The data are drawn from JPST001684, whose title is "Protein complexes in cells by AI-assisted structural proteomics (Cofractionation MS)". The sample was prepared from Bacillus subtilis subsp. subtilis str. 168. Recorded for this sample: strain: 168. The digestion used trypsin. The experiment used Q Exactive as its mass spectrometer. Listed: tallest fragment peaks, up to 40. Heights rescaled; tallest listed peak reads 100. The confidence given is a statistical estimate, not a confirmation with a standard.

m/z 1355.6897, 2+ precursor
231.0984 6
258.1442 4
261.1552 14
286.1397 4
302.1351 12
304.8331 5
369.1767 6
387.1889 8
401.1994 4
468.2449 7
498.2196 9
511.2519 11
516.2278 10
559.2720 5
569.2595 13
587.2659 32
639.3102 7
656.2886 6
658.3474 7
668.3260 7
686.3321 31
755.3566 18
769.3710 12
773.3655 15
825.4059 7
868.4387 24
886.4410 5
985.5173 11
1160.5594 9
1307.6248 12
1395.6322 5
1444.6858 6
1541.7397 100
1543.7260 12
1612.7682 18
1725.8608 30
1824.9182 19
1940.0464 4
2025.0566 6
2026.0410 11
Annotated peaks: 261.1552 -> y2 +NK, 511.2519 -> y4 +SY, 639.3102 -> y5 +Q, 825.4059 -> y7 +SV, 1160.5594 -> y10 +STF, 1307.6248 -> y11 +F, 1444.6858 -> y12 +H, 1541.7397 -> y13 +P, 1612.7682 -> y14 +A, 1725.8608 -> y15 +L, 1824.9182 -> y16 +V, 2025.0566 -> y18 +SI, 286.1397 -> b3 +DGI, 387.1889 -> b4 +T, 516.2278 -> b5 +E, 587.2659 -> b6 +A, 686.3321 -> b7 +V, 773.3655 -> b8 +S, 886.4410 -> b9 +I, 985.5173 -> b10 +V, 369.1767 -> b4-H2O, 498.2196 -> b5-H2O, 569.2595 -> b6-H2O, 668.3260 -> b7-H2O, 755.3566 -> b8-H2O, 868.4387 -> b9-H2O, 258.1442 -> a3, 559.2720 -> a6, 231.0984 -> TE internal, 302.1351 -> TEA internal, 401.1994 -> GITE internal
Sequence: DGITEAVSIVLAPHFSTFSVQSYNK - near certain
Calculated monoisotopic mass: 2709.3650 Da
Matched intensity: 87%
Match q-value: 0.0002
Protein's organism: Bacillus subtilis